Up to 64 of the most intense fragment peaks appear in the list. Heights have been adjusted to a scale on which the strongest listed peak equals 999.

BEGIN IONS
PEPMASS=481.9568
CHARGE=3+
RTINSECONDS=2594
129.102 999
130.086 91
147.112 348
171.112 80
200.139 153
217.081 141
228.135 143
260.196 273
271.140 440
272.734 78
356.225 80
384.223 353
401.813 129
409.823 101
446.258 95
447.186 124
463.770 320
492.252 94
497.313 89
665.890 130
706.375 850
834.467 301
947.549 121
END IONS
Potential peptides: {"IGVNLLKPYGELK": 0.99}
Elemental formula: C68H114N16O18
Precursor error: -0.8 ppm
Share of listed intensity explained: 83%
Bond coverage: 9 of 12
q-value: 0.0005
Neutral mass: 1442.849 Da
Matched peaks: y1-H2O+ (129.102) | y6+ (706.375) | internal GVN (271.140) | b4+ (384.223) | y1+ (147.112) | y7+ (834.467) | y2+ (260.196) | internal NL-CO (200.139) | internal NL (228.135) | y12++ (665.890) | internal PYGE (447.186) | y8+ (947.549) | y4+ (446.258) | y1-NH3+ (130.086) | b2+ (171.112) | a4+ (356.225)

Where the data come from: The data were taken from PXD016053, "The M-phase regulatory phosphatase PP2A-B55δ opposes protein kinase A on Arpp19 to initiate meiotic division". The biological material was derived from Xenopus laevis. The digesting enzyme was trypsin. The mass spectrometer used for acquisition was Q Exactive Plus.